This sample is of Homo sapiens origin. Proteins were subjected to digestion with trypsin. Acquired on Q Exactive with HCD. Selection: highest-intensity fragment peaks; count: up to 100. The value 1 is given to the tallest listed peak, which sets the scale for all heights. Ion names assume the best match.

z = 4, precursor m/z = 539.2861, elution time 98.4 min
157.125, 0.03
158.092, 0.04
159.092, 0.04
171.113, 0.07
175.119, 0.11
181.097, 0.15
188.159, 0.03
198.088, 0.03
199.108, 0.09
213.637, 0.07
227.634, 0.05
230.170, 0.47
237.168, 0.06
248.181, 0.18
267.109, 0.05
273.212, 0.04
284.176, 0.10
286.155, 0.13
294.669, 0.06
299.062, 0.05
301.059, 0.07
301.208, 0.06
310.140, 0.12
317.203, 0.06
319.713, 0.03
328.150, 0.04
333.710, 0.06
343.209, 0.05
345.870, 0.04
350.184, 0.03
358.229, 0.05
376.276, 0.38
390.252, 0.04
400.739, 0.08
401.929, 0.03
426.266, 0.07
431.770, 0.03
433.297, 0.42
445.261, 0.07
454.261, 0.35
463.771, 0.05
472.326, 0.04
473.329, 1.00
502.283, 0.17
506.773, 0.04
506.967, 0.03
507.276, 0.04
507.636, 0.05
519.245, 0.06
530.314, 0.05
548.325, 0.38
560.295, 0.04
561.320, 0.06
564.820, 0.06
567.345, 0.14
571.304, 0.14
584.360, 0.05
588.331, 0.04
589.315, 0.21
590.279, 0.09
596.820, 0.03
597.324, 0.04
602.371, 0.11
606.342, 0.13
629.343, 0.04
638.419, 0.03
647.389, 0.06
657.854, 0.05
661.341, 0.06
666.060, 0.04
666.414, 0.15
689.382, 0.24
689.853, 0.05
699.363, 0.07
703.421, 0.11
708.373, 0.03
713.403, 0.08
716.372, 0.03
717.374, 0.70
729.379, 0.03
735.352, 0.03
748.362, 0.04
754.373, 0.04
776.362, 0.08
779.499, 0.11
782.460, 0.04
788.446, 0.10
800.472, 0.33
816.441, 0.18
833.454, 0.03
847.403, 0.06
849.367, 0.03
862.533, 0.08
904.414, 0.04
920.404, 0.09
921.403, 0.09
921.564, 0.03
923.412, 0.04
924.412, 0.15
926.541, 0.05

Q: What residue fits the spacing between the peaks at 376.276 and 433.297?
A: The gap is 57.021, which matches glycine (G), residue mass 57.021.

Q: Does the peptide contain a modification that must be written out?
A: Yes. Reportable: a TMT 6/10/11-plex tag on the N-terminus, oxidation on M6 and a TMT 6/10/11-plex tag on K15.

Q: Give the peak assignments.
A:
376.276: y_1
433.297: y_2
548.325: y_3
647.389: y_4
833.454: y_6
317.203: b_1
454.261: b_2
227.634: b_2^2
567.345: b_3
284.176: b_3^2
666.414: b_4
333.710: b_4^2
779.499: b_5
390.252: b_5^2
926.541: b_6
463.771: b_6^2
596.820: b_8^2
661.341: b_9^2
689.853: b_10^2
754.373: b_11^2
530.314: y_3-H2O
862.533: b_6-CH4SO
426.266: a_2
638.419: a_4
230.170: tag ion
597.324: b_8^2 13C

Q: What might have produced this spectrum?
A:
#1 (tmt)-SHLVIM(ox)HEEGEVDGK(tmt) - 99%

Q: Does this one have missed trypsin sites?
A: No missed cleavages.

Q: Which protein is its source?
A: Vinculin (VCL, P18206), residues 21 to 35.

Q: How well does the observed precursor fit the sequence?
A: A theoretical m/z of 539.2871 puts the error at -1.8 ppm.